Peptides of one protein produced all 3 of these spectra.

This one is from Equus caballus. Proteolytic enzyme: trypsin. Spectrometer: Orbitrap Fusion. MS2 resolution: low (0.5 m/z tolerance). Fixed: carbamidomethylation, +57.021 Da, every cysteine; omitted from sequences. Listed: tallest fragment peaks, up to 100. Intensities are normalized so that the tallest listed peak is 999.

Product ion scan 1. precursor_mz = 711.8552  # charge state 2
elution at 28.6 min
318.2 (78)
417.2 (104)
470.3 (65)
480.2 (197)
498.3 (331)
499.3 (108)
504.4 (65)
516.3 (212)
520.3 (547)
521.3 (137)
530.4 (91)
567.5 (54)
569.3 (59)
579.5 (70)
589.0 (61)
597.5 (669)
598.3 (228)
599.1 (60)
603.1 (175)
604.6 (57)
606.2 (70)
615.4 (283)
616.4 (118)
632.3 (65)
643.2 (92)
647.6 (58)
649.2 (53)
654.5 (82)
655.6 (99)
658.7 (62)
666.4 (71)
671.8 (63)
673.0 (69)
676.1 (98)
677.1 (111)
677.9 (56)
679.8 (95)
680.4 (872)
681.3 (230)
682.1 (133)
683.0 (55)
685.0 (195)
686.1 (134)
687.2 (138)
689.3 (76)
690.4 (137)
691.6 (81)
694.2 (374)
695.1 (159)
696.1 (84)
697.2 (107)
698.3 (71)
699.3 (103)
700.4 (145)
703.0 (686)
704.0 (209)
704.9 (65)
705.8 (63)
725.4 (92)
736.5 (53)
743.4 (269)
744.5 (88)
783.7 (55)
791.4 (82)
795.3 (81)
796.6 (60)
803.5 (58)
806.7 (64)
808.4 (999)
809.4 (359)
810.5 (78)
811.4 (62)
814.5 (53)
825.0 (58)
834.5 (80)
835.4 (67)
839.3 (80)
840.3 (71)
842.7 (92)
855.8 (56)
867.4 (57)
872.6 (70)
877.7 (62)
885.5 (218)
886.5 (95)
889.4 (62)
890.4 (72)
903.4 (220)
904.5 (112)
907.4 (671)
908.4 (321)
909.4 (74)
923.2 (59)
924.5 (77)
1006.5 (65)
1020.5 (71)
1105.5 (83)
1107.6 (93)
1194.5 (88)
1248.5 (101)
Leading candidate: EVSSLVQCPFTR 0.99
Annotation:
m/z 808.4: y_6
m/z 680.4: y_5
m/z 703.0: precursor-18^2
m/z 907.4: y_7
m/z 520.3: y_4
m/z 809.4: y_6 13C
m/z 498.3: b_5-18
m/z 908.4: y_7 13C
m/z 615.4: b_6
m/z 743.4: b_7
m/z 681.3: y_5 13C
m/z 903.4: b_8
m/z 885.5: b_8-18
m/z 516.3: b_5
m/z 521.3: y_4 13C
m/z 616.4: b_6 13C
m/z 904.5: b_8 13C
m/z 499.3: b_5-18 13C
m/z 1248.5: b_11
m/z 886.5: b_8-18 13C
m/z 1107.6: y_9
m/z 725.4: b_7-18
m/z 1194.5: y_10
m/z 744.5: b_7 13C
m/z 791.4: y_6-17
m/z 890.4: y_7-17
m/z 1020.5: y_8
m/z 889.4: y_7-18

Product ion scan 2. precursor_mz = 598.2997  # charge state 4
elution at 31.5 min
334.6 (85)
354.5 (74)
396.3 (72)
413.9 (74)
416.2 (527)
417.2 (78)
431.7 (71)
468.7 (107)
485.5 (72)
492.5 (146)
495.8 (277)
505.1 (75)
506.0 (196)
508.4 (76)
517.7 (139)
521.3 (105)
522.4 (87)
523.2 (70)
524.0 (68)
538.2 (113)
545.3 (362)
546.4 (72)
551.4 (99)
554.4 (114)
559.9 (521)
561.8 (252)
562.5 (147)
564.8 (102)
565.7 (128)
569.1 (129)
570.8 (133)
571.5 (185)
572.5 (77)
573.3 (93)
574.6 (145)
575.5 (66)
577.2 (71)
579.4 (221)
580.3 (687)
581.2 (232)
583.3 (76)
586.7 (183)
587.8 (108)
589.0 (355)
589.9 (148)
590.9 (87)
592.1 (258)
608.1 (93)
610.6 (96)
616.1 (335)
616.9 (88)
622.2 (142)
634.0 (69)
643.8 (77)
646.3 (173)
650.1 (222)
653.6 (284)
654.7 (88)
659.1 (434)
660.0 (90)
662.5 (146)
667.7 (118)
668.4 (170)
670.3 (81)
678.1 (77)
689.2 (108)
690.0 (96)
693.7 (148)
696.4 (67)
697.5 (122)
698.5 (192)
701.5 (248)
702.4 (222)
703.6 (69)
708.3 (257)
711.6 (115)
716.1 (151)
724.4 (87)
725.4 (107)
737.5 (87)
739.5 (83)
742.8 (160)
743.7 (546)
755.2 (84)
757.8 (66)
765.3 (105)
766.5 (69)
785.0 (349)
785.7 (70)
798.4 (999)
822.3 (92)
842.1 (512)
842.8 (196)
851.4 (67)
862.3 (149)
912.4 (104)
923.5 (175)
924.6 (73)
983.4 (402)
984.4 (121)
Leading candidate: LRPSDVPDKYYSFNYEGLAR 0.99
Annotation:
m/z 416.2: y_4
m/z 842.1: b_14^2
m/z 659.1: b_16^3 or b_11-18^2
m/z 545.3: y_5
m/z 785.0: b_13^2
m/z 616.1: b_15^3
m/z 708.3: y_6
m/z 923.5: b_15^2
m/z 668.4: b_6
m/z 711.6: b_12^2
m/z 765.3: b_7
m/z 610.6: y_10^2
m/z 822.3: y_7
m/z 417.2: y_4 13C
m/z 546.4: y_5 13C

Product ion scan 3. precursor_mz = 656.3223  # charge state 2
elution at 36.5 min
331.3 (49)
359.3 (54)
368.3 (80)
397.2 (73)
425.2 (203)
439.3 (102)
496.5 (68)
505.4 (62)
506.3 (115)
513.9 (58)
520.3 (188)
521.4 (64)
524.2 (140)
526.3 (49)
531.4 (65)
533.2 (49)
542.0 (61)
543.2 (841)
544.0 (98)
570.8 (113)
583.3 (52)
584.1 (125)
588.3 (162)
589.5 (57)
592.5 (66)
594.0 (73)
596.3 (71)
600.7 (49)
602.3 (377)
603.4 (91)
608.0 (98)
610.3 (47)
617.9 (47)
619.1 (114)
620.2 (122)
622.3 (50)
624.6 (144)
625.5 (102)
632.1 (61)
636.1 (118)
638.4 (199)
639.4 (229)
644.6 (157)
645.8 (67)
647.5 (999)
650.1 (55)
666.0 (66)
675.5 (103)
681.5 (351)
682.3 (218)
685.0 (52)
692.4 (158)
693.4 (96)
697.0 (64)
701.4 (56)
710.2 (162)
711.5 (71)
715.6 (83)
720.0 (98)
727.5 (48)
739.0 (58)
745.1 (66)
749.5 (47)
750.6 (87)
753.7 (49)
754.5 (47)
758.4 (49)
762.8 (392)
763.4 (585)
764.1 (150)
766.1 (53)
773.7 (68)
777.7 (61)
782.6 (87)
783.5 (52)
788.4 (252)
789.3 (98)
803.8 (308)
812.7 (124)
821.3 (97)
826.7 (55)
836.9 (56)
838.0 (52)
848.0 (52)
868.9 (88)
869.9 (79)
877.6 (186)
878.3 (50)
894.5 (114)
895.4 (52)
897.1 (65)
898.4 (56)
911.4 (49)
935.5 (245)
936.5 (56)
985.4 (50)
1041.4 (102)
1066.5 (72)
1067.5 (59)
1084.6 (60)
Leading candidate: AGTFFWPGSDVK 0.99
Annotation:
m/z 647.5: precursor-18^2
m/z 602.3: y_6
m/z 788.4: y_7
m/z 935.5: y_8
m/z 710.2: b_6
m/z 524.2: b_5
m/z 506.3: b_5-18
m/z 603.4: y_6 13C
m/z 1066.5: b_10
m/z 505.4: y_5
m/z 1067.5: b_10 13C
m/z 936.5: y_8 13C

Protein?
Ectonucleotide pyrophosphatase/phosphodiesterase family member 1 (ENPP1, A0A9L0T152).

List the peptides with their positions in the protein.
AGTFFWPGSDVK (354-365), LRPSDVPDKYYSFNYEGLAR (494-513), EVSSLVQCPFTR (644-655).

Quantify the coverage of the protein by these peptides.
Sequence coverage: 44/962 residues, 5%.